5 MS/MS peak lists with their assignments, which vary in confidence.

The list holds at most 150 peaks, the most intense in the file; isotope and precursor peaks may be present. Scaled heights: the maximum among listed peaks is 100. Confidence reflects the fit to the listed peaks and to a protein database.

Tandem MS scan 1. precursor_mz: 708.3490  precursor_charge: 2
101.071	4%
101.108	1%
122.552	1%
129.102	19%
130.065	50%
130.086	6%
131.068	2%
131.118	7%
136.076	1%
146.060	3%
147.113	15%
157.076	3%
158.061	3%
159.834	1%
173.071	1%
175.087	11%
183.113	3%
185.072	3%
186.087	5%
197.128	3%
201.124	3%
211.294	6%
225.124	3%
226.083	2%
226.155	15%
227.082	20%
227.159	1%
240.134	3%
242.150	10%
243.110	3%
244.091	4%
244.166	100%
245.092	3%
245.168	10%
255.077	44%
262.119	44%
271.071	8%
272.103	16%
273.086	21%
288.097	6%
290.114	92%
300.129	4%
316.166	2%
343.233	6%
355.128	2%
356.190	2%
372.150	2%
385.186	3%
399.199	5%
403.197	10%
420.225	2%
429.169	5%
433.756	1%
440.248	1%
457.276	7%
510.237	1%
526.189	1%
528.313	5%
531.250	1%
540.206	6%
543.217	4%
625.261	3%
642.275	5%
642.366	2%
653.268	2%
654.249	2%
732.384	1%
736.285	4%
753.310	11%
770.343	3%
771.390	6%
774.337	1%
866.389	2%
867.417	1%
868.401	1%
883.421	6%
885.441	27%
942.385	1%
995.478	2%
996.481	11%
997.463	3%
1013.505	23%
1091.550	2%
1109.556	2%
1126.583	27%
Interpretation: SW[Oxidation]LQNENANVPK, 75% / something else, 25%
Peak labels: {"244.166": "y2", "290.114": "b2", "262.119": "a2", "1126.583": "y10", "885.441": "y8", "1013.505": "y9", "129.102": "y1-H2O", "272.103": "b2-H2O", "147.113": "y1", "226.155": "y2-H2O", "996.481": "y9-NH3", "242.150": "internal-LQ", "245.168": "y2 isotope", "403.197": "b3", "457.276": "y4", "343.233": "y3", "130.086": "y1-NH3", "771.390": "y7", "528.313": "y5", "399.199": "internal-NANV", "429.169": "internal-NENA", "186.087": "internal-NA", "300.129": "internal-NAN", "101.071": "Q immonium", "244.091": "internal-NE", "385.186": "b3-H2O", "197.128": "internal-VP", "243.110": "internal-QN", "995.478": "y9-H2O", "372.150": "internal-QNE", "316.166": "internal-W[Oxidation]L", "226.083": "internal-NE-H2O", "1109.556": "y10-NH3", "356.190": "internal-LQN", "942.385": "b8-NH3", "774.337": "b6", "101.108": "K immonium", "227.159": "y2-H2O isotope", "531.250": "b4", "440.248": "y4-NH3"}

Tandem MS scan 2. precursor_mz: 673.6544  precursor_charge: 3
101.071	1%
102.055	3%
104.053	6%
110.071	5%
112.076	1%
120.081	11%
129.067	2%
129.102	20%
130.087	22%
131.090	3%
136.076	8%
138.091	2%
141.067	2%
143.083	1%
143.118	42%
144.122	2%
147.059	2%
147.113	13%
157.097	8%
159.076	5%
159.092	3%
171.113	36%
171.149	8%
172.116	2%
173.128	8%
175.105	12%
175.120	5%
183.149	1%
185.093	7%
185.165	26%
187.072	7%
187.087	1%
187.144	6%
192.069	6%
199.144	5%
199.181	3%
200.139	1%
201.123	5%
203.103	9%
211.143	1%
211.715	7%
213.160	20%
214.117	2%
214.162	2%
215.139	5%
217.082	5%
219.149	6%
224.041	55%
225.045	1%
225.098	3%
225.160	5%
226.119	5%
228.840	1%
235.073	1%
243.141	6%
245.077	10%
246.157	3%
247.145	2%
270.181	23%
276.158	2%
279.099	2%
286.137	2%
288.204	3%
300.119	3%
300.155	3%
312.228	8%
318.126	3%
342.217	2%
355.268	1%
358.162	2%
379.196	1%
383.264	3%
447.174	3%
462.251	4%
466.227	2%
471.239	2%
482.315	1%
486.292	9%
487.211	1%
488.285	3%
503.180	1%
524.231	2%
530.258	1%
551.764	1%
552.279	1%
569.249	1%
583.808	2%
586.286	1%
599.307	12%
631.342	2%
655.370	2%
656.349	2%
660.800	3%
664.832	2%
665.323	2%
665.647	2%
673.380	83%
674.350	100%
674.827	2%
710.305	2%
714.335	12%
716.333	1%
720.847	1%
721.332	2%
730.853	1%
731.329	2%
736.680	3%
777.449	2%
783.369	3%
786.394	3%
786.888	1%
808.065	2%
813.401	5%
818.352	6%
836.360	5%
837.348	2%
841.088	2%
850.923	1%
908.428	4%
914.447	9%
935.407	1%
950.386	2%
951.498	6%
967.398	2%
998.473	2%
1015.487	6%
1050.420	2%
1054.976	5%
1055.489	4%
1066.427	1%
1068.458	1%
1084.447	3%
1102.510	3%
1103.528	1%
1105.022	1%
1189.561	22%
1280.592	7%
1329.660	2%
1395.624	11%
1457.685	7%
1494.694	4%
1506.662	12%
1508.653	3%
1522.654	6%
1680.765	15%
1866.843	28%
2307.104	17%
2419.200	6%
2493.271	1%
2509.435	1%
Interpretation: TTDEIEYDVC[+71.0371]YKPLEK selected as M+2, 90%
Peak labels: {"130.087": "y1-NH3", "129.102": "y1-H2O", "147.113": "y1", "175.105": "a2", "486.292": "y4", "203.103": "b2", "136.076": "Y immonium", "185.093": "b2-H2O", "1457.685": "y11", "951.498": "y7", "447.174": "b4", "102.055": "E immonium", "131.090": "y1-NH3 isotope", "300.119": "b3-H2O", "318.126": "b3", "967.398": "b8", "777.449": "y6", "276.158": "y2", "664.832": "y10++", "720.847": "y11-NH3++"}

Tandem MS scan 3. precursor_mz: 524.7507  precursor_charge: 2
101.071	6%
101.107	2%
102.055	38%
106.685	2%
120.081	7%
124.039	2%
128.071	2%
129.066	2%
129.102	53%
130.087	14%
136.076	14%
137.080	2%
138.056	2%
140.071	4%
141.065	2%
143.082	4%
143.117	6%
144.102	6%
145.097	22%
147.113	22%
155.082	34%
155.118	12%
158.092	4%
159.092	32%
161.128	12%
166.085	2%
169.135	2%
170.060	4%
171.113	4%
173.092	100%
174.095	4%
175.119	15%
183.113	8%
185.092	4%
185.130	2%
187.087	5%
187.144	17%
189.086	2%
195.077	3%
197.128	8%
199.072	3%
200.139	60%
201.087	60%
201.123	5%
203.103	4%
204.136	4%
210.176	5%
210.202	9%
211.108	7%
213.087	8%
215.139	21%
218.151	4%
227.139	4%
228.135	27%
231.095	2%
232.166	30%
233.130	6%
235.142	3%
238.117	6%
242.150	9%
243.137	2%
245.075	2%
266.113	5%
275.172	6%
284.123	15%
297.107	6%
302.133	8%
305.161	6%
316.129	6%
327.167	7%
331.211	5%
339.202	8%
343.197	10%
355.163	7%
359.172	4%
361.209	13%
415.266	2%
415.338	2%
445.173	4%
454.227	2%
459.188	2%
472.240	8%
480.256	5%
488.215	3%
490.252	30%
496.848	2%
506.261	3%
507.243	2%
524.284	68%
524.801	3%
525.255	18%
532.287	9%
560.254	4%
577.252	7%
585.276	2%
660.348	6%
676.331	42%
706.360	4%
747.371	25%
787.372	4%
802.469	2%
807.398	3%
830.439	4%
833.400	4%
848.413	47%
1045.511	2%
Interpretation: AETAWEE[Methyl]AK, 85% / something else, 15%
Peak labels: {"173.092": "a2", "200.139": "y2-H2O", "201.087": "b2", "129.102": "y1-H2O", "848.413": "y7", "676.331": "y5", "102.055": "E immonium", "159.092": "W immonium", "490.252": "y4", "747.371": "y6", "147.113": "y1", "284.123": "b3-H2O", "130.087": "y1-NH3", "361.209": "y3", "343.197": "y3-H2O", "302.133": "b3", "472.240": "y4-H2O", "355.163": "b4-H2O", "316.129": "internal-WE", "201.123": "y2-NH3", "218.151": "y2", "359.172": "internal-TAW", "174.095": "a2 isotope", "488.215": "internal-ETAW", "459.188": "internal-WEE[Methyl]", "101.107": "K immonium"}

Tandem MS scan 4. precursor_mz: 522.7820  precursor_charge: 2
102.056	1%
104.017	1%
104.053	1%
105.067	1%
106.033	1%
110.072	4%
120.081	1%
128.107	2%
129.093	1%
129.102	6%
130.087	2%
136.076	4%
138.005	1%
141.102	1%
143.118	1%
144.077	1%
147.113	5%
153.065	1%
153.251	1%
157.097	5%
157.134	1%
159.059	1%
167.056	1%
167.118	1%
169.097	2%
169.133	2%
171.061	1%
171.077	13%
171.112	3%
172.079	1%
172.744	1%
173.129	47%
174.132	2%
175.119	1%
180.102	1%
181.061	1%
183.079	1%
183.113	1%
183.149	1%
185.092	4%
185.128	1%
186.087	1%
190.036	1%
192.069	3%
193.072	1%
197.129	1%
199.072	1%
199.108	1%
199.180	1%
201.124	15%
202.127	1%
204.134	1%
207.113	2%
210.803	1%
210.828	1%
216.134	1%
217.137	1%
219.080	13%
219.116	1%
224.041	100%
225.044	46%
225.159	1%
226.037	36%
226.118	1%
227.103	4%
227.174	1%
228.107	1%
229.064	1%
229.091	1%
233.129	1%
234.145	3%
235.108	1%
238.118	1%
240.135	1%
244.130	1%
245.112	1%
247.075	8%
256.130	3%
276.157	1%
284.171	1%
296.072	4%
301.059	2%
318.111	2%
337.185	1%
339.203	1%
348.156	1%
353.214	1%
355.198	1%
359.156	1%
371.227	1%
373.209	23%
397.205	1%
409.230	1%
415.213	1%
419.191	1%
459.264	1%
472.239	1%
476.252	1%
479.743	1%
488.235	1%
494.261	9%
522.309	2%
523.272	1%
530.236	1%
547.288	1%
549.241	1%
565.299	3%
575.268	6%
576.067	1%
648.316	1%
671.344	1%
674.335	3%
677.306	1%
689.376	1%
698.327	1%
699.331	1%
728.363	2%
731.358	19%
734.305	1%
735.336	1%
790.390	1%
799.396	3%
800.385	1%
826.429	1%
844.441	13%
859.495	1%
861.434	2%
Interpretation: SIIGVSDPEK, 99%
Peak labels: {"173.129": "a2", "373.209": "y3", "731.358": "y7", "201.124": "b2", "844.441": "y8", "129.102": "y1-H2O", "575.268": "y5", "147.113": "y1", "674.335": "y6", "174.132": "a2 isotope", "130.087": "y1-NH3", "488.235": "y4", "276.157": "y2", "355.198": "y3-H2O", "202.127": "b2 isotope", "371.227": "b4", "226.118": "internal-GVS-H2O", "359.156": "internal-GVSD", "183.113": "b2-H2O", "244.130": "internal-GVS", "826.429": "y8-H2O", "102.056": "E immonium"}

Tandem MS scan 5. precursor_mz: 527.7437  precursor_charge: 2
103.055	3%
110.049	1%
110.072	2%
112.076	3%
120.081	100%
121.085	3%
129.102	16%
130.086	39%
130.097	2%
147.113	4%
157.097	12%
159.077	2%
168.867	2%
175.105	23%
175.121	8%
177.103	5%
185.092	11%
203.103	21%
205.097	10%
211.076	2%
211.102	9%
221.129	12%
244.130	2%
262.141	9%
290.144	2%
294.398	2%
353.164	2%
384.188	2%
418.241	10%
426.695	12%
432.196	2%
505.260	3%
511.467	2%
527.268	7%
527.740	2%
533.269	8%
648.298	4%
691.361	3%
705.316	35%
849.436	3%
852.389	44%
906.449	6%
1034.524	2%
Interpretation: TTFGDDKDR, 99%
Peak labels: {"120.081": "F immonium", "852.389": "y7", "705.316": "y6", "175.105": "a2", "203.103": "b2", "426.695": "y7++", "185.092": "b2-H2O", "205.097": "internal-FG", "418.241": "y3", "533.269": "y4", "175.121": "y1", "177.103": "internal-FG-CO", "648.298": "y5", "121.085": "F immonium isotope", "290.144": "y2", "527.740": "precursor++", "353.164": "y6++", "244.130": "internal-DK"}

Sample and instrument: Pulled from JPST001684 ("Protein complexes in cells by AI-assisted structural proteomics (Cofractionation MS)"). The sample derives from Bacillus subtilis subsp. subtilis str. 168. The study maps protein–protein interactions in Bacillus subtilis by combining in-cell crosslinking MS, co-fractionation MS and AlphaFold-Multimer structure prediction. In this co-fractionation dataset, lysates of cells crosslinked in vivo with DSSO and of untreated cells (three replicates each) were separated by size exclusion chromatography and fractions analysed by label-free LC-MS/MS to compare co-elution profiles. The enzyme used for digestion was trypsin. Instrument for these spectra: Q Exactive.